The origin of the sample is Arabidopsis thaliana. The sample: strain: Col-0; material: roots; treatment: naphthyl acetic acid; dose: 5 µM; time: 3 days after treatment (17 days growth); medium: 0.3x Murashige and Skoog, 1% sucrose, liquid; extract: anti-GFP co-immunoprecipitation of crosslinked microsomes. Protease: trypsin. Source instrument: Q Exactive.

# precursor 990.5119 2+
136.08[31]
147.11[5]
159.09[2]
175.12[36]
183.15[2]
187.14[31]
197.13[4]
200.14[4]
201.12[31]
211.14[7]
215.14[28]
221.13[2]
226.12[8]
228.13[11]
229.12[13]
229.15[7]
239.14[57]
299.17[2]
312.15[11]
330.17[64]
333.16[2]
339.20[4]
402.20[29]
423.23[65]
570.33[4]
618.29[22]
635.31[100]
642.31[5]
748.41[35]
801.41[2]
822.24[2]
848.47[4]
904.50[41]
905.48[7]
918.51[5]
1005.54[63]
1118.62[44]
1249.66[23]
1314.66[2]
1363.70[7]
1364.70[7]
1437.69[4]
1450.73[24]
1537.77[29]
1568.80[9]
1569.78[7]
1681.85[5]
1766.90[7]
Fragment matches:
175.12 → y1
423.23 → y3
635.31 → y5
904.50 → y8
1005.54 → y9
1118.62 → y10
1249.66 → y11
1363.70 → y12
1450.73 → y13
1537.77 → y14
215.14 → b2
330.17 → b3
618.29 → y5-NH3
197.13 → b2-H2O
312.15 → b3-H2O
187.14 → a2
183.15 → internal-IP-CO
201.12 → internal-LS
211.14 → internal-IP
229.12 → internal-LD
402.20 → internal-LSSN
1364.70 → y12 isotope
Candidate peptides:
* TLDLSSNMLTGVIPDTFR (99%)
Mods: none | Precursor mass error: +3.0 ppm | Share of listed intensity explained: 75% | Cleavages seen: 12 of 17 | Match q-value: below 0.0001 | Observed mass: 1979.009 Da